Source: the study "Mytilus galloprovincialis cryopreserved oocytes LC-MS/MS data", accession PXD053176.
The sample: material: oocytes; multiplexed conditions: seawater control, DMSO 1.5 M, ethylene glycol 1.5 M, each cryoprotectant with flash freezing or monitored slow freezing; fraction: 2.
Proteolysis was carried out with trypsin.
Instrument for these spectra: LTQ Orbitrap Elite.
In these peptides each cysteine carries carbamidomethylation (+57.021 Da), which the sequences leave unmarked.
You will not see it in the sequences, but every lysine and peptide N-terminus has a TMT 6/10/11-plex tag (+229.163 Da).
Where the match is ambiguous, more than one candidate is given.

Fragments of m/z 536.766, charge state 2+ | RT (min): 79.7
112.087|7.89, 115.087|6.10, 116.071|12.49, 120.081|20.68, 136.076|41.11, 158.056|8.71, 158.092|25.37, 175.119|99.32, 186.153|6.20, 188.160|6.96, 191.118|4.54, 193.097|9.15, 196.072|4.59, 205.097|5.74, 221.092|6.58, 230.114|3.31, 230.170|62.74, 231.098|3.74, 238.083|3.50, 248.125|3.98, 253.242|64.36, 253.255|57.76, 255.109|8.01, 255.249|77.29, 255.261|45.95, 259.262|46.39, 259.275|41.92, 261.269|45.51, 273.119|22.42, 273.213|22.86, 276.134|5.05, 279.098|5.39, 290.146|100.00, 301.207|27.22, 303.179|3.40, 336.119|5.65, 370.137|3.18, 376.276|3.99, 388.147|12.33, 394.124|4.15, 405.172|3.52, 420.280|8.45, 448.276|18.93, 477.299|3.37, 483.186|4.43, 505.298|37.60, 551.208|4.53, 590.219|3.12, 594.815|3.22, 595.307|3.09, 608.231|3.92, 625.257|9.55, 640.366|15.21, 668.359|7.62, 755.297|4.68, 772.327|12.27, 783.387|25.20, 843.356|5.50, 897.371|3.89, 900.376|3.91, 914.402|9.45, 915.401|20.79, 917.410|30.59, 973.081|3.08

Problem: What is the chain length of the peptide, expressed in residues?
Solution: Number of residues: 7.

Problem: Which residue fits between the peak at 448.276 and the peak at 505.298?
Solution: The distance between the peaks is 57.022, which fits the residue mass of glycine (G), 57.021.

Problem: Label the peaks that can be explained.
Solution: 112.087 Imm-R-NH3, 120.081 Imm-F, 136.076 Imm-Y, 158.092 y1-NH3, 175.119 y1, 193.097 int. GY-CO, 205.097 int. FG, 221.092 int. GY, 230.170 tag ion, 273.119 y2-NH3, 273.213 a1, 279.098 int. YD, 290.146 y2, 301.207 b1, 336.119 int. GYD, 388.147 y3-NH3, 394.124 int. YDD, 405.172 y3, 420.280 a2, 448.276 b2, 477.299 a3, 483.186 int. FGYD, 505.298 b3, 551.208 y4-NH3, 608.231 y5-NH3, 625.257 y5, 640.366 a4, 668.359 b4, 755.297 y6-NH3, 772.327 y6, 783.387 b5

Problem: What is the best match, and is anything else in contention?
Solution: AFGYDDR
Reliability: very high